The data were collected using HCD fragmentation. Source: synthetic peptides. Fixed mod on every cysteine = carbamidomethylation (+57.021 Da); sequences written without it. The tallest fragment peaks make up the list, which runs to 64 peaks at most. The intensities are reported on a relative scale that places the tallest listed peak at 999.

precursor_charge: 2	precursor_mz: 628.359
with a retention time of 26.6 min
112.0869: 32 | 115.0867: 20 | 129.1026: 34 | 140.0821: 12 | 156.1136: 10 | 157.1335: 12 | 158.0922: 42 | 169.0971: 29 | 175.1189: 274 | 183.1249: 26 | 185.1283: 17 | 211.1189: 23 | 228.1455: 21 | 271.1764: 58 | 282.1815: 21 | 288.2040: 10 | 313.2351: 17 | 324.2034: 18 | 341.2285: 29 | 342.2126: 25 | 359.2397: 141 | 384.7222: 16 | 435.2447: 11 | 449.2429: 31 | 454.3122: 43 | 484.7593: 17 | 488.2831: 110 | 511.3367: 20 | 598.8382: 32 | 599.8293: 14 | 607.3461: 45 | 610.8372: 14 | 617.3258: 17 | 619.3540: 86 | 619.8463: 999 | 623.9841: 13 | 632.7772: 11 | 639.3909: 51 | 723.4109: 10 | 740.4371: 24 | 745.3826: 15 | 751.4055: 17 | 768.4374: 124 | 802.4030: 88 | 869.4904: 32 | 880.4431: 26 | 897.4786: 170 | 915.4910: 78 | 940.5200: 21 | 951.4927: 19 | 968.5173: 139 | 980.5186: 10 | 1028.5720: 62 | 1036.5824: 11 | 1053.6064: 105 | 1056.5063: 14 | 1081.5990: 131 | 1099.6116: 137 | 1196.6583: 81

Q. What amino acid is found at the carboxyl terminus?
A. It is arginine (R).

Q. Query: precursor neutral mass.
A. First m/z − 1.00728, then × 2: 1254.703 Da.

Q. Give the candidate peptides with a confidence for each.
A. RAILGQEEALR, secure, 99%

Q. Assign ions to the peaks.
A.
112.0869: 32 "immonium R-NH3" | 115.0867: 20 "none" | 129.1026: 34 "none" | 140.0821: 12 "none" | 156.1136: 10 "none" | 157.1335: 12 "internal-AI-CO" | 158.0922: 42 "y1-NH3" | 169.0971: 29 "none" | 175.1189: 274 "y1" | 183.1249: 26 "none" | 185.1283: 17 "internal-AI" | 211.1189: 23 "b2-NH3" | 228.1455: 21 "b2" | 271.1764: 58 "y2-NH3" | 282.1815: 21 "none" | 288.2040: 10 "y2" | 313.2351: 17 "a3" | 324.2034: 18 "b3-NH3" | 341.2285: 29 "b3" | 342.2126: 25 "y3-NH3" | 359.2397: 141 "y3" | 384.7222: 16 "b7^2" | 435.2447: 11 "none" | 449.2429: 31 "b8^2" | 454.3122: 43 "b4" | 484.7593: 17 "b9^2" | 488.2831: 110 "y4" | 511.3367: 20 "b5" | 598.8382: 32 "none" | 599.8293: 14 "none" | 607.3461: 45 "none" | 610.8372: 14 "none" | 617.3258: 17 "y5" | 619.3540: 86 "precursor-H2O^2" | 619.8463: 999 "precursor-NH3^2" | 623.9841: 13 "none" | 632.7772: 11 "none" | 639.3909: 51 "b6" | 723.4109: 10 "none" | 740.4371: 24 "a7" | 745.3826: 15 "y6" | 751.4055: 17 "b7-NH3" | 768.4374: 124 "b7" | 802.4030: 88 "y7" | 869.4904: 32 "none" | 880.4431: 26 "b8-NH3" | 897.4786: 170 "b8" | 915.4910: 78 "y8" | 940.5200: 21 "a9" | 951.4927: 19 "b9-NH3" | 968.5173: 139 "b9" | 980.5186: 10 "none" | 1028.5720: 62 "y9" | 1036.5824: 11 "none" | 1053.6064: 105 "a10" | 1056.5063: 14 "none" | 1081.5990: 131 "b10" | 1099.6116: 137 "y10" | 1196.6583: 81 "none"

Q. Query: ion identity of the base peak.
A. What appears at m/z 619.8463 is precursor-NH3^2, namely the whole peptide after loss of ammonia.

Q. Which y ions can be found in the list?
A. y1, y2, y3, y4, y5, y6, y7, y8, y9 and y10.

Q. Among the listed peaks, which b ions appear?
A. b2, b3, b4, b5, b6, b7, b8, b9 and b10.

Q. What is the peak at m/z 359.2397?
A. What appears at m/z 359.2397 is y3, namely the last 3 residues (ALR), charge 1+.